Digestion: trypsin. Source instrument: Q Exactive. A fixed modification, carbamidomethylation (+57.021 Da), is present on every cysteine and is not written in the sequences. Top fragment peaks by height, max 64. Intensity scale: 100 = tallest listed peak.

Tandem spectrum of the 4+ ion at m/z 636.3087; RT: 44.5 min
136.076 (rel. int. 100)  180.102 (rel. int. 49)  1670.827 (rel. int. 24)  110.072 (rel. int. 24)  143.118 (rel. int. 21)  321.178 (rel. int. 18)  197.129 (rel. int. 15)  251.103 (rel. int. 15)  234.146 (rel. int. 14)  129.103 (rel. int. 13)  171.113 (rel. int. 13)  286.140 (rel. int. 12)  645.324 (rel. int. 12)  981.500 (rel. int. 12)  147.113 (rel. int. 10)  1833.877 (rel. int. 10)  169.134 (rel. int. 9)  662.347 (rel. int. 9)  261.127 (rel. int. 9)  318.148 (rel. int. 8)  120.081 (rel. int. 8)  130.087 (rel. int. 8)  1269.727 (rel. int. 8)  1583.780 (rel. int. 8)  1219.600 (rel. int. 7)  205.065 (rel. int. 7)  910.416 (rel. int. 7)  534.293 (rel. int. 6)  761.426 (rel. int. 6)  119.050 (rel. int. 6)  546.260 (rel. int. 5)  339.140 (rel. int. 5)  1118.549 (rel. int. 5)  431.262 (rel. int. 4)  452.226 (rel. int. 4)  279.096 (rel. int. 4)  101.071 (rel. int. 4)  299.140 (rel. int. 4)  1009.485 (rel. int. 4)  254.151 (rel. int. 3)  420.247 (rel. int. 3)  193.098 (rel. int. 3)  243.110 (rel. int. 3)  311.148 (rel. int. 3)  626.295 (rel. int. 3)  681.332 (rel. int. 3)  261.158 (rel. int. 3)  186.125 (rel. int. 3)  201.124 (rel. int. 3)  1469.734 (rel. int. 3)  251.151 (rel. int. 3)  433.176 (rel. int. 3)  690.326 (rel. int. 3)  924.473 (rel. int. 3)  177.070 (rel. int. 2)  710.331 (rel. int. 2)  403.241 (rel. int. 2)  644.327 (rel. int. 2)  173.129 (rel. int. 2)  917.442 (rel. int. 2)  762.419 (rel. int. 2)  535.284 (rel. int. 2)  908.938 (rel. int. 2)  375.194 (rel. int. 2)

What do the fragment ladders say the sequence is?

The precursor at m/z 636.3087 with charge 4+ has a neutral mass of 2541.206 Da.

The y series is read from the C-terminus and starts from water plus a proton (19.018):
y1 147.113: +128.095 = K
y2 234.146: +87.033 = S
y3 321.178: +87.032 = S
y4 420.247: +99.069 = V
y5 534.293: +114.046 = N
y6 662.347: +128.054 = Q
y7 761.426: +99.079 = V
y8 924.473: +163.047 = Y
y9 981.500: +57.027 = G
y10 1118.549: +137.049 = H
y11 1219.600: +101.051 = T
y13 1469.734: +250.134 = a gap that could be H + L/I
y ion 1583.780: +114.046 = possibly N, or G + G
y ion 1670.827: +87.047 = S
y ion 1833.877: +163.050 = Y
From the last y ion to the whole peptide (MH+): 708.34 = a stretch that the mass alone does not identify

Take a proton (1.007) as the start and read the b series from the N-terminus:
b2 261.127: +260.120 = a gap that could be L/I + M(+15.99), or P + Y
b3 318.148: +57.021 = G
b5 546.260: +228.112 = a gap that could be D + L/I, or E + V, or M + P

The complement of y 1833.877 lies 163.08 from b 546.260: Y

Partial sequence: <260.120>G<228.112>YYS<114.046><250.134>THGYVQNVSSK.

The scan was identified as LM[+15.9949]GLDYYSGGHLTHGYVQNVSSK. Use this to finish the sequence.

- LM[+15.9949]: calculated 260.119, observed 260.120
- LD: calculated 228.111, observed 228.112
- GG: calculated 114.043, observed 114.046
- HL: calculated 250.143, observed 250.134
Its calculated mass is 2541.196 Da, and the precursor gives 2541.206.

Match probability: 99%
Fragment assignments:
* 147.11 = y1
* 234.15 = y2
* 321.18 = y3
* 420.25 = y4
* 534.29 = y5
* 662.35 = y6
* 761.43 = y7
* 924.47 = y8
* 981.50 = y9
* 1118.55 = y10
* 1219.60 = y11
* 1469.73 = y13
* 1583.78 = y15
* 1670.83 = y16
* 1833.88 = y17
* 917.44 = y17(2+)
* 261.13 = b2
* 318.15 = b3
* 546.26 = b5
* 129.10 = y1-H2O
* 130.09 = y1-NH3
* 644.33 = y6-H2O
* 645.32 = y6-NH3
* 908.94 = y17-NH3(2+)
* 197.13 = b2-CH4SO
* 254.15 = b3-CH4SO
* 143.12 = int GL-CO
* 171.11 = int GL
* 177.07 = int M[+15.9949]G-CO
* 205.07 = int M[+15.9949]G
* 243.11 = int QN
* 251.10 = int YS
* 251.15 = int HL
* 279.10 = int DY
* 286.14 = int GLD
* 339.14 = int SGGH
* 433.18 = int M[+15.9949]GLD
* 101.07 = Q immonium
* 110.07 = H immonium
* 136.08 = Y immonium